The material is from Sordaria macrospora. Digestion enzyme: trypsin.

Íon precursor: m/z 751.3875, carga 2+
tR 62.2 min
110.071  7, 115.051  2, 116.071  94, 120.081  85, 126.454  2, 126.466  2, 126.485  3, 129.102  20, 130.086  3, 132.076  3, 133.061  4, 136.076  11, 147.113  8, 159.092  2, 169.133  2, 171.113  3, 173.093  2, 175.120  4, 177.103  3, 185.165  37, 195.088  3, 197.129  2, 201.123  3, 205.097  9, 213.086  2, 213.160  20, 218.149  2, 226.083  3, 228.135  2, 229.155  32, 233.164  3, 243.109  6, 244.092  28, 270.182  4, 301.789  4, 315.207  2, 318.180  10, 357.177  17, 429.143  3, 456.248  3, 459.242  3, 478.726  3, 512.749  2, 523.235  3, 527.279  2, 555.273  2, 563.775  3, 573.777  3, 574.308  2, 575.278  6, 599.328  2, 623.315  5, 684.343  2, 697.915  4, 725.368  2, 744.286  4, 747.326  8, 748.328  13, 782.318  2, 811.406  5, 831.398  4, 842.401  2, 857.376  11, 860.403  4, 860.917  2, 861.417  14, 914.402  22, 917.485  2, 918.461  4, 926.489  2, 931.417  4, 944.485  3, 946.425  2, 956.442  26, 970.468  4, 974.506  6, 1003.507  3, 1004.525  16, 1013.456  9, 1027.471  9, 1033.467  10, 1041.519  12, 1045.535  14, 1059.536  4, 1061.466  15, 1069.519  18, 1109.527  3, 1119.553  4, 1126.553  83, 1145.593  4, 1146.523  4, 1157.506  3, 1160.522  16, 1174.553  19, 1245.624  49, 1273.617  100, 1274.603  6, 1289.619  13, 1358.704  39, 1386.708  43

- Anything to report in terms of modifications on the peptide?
  None.

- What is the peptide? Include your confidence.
  VIDDNRENIGFLP [99%]

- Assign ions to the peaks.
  {"y1 +P": 116.07, "y2 +L": 229.16, "y11": 1289.62, "b2 +VI": 213.16, "b7": 842.40, "b8 +N": 956.44, "b8^2+": 478.73, "b9 +I": 1069.52, "b10 +G": 1126.55, "b10^2+": 563.78, "b11 +F": 1273.62, "b12 +L": 1386.71, "b10-NH3": 1109.53, "b10-NH3^2+": 555.27, "a2": 185.17, "a11": 1245.62, "a12": 1358.70, "internal IG": 171.11, "internal GF-CO": 177.10, "internal GF": 205.10, "internal EN-H2O": 226.08, "internal NI": 228.14, "internal EN": 244.09, "internal IGF": 318.18, "internal ENI": 357.18, "immonium F": 120.08}

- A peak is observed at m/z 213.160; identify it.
  m/z: 213.160 | Ion: b2 | Description: the first 2 residues (VI), charge 1+

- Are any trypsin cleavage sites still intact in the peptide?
  Count: 1. Location: after R6.

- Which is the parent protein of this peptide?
  Glycosyl transferase CAP10 domain-containing protein (SMACR_02192, A0A8S8ZSW0), residues 607 to 619.